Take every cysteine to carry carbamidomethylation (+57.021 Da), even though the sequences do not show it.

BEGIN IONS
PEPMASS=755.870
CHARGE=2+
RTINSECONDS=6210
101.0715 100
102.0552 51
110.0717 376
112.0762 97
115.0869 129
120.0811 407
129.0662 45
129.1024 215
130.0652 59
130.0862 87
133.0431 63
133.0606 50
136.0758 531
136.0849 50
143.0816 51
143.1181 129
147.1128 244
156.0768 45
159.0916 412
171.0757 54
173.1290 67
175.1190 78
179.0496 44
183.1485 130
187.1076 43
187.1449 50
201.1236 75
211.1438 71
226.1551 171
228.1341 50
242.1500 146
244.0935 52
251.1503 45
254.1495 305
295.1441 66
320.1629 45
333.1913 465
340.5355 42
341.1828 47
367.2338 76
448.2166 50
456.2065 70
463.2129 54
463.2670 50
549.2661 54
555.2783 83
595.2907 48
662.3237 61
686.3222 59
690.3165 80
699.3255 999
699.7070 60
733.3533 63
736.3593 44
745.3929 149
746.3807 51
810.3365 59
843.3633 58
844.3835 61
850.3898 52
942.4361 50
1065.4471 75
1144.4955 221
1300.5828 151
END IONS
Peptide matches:
1. IPRSDVMYTDWK (confidence 99%)
Cleavages seen: 9 of 11
Organism: Homo sapiens
Order not shown by the fragments: S4-D5, M7-Y8
Peak assignments: y11^2+ (699.3255) | Y immonium (136.0758) | y2 (333.1913) | W immonium (159.0916) | y1 (147.1128) | y9 (1144.4955) | y1-H2O (129.1024) | y10 (1300.5828) | a2 (183.1485) | y1-NH3 (130.0862) | y11-H2O^2+ (690.3165) | b2 (211.1438) | int(PRSDVM) (686.3222) | y6 (843.3633) | y4 (549.2661) | y7-NH3^2+ (463.2129) | y3 (448.2166) | y7 (942.4361)

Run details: Source species: Homo sapiens. Sample details: material: formalin-fixed paraffin-embedded tumor tissue; clinical group: diffuse large B-cell lymphoma; mixed: patient tumor and super-SILAC cell line standard; extract: tryptic peptides, strong anion exchange fractionation. Fragmentation mode: HCD.